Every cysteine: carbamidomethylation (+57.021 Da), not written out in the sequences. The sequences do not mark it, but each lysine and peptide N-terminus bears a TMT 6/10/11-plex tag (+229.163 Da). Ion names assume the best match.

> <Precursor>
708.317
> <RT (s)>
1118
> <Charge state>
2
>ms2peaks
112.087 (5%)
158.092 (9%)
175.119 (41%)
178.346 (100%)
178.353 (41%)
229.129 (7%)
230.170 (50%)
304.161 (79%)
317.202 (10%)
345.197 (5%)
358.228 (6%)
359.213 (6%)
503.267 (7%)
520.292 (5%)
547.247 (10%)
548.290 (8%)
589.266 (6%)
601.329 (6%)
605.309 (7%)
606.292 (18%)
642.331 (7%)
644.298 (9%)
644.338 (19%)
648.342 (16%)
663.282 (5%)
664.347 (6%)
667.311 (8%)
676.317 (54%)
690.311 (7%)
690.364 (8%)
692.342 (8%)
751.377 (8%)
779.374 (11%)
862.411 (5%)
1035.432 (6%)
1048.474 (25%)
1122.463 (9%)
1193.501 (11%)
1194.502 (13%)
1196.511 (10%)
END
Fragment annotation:
112.087 imm. R-NH3
158.092 y1-NH3
175.119 y1
230.170 tag ion
304.161 y2
317.202 b1
520.292 a4
548.290 b4
605.309 b5
664.347 a6
676.317 precursor-CH4SO²⁺
692.342 b6
751.377 a7
779.374 b7
862.411 b8-CH4SO
1035.432 y11-CH4SO
1048.474 b10-CH4SO
Best candidate: SSGSGSSM[+15.9949]ADER - confident, 99%
Modifications: oxidation on M8 | Elemental formula: C50[13C]4H91N16[15N]O25S | Calculated mass: 1414.6197 Da | Bond coverage: 7 of 11 | Source protein: GRB2-associated-binding protein 1 (Gab1, Q9QYY0) | Species: Mus musculus | Observed mass: 1414.619 Da

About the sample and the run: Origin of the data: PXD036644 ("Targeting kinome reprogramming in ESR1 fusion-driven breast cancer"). Species listed for the study: Homo sapiens and Mus musculus. Experimental condition: material: patient-derived xenograft tumor; clinical group: ER-positive breast cancer; fraction: 05. Proteins were cut into peptides with trypsin. Instrument = LTQ Orbitrap; fragmentation = HCD.